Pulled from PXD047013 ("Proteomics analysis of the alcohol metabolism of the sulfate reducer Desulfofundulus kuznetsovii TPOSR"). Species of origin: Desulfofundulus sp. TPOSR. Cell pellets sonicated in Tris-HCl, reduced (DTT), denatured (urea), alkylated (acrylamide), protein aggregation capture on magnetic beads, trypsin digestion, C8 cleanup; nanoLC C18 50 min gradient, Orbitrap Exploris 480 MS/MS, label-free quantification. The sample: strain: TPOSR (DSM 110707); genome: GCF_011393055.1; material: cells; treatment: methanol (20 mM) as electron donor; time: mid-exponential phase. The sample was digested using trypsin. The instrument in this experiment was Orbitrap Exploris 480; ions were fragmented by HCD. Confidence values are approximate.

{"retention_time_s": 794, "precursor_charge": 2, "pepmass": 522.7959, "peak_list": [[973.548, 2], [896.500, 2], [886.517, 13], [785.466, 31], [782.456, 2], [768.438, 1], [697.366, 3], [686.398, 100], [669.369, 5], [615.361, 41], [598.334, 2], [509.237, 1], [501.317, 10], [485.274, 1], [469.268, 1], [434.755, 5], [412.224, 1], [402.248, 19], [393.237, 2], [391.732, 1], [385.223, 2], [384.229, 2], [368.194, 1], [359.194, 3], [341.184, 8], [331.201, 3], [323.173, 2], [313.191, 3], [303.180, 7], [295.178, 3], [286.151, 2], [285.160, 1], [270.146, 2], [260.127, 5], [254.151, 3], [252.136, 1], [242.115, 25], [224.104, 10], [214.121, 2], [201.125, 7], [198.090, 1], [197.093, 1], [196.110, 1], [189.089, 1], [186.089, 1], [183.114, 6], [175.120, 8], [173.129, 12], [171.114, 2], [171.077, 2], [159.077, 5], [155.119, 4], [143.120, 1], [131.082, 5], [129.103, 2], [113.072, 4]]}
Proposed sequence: ASTVANVVQR, firm
PTMs: none
Calculated mass: 1043.5724 Da
Explained intensity: 88%
Cleavages seen: 9 of 9
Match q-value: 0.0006
Measured neutral mass: 1043.577 Da
Peak identities: a2 at 131.08, int VA-CO at 143.12, b2 at 159.08, int ST-H2O at 171.08, int VA at 171.11, int TV-CO at 173.13, y1 at 175.12, int TV-H2O at 183.11, int AN at 186.09, int ST at 189.09, int TV at 201.13, int NV at 214.12, b3-H2O at 242.12, b3 at 260.13, y2-NH3 at 286.15, y2 at 303.18, int NVV at 313.19, a4 at 331.20, b4-H2O at 341.18, b4 at 359.19, int VANV at 384.23, y3-NH3 at 385.22, y7++ at 393.24, y3 at 402.25, b5-H2O at 412.22, y8-H2O++ at 434.76, y4 at 501.32, y5-NH3 at 598.33, y5 at 615.36, y6-NH3 at 669.37, y6 at 686.40, y7-NH3 at 768.44, y7 at 785.47, y8 at 886.52, y9 at 973.55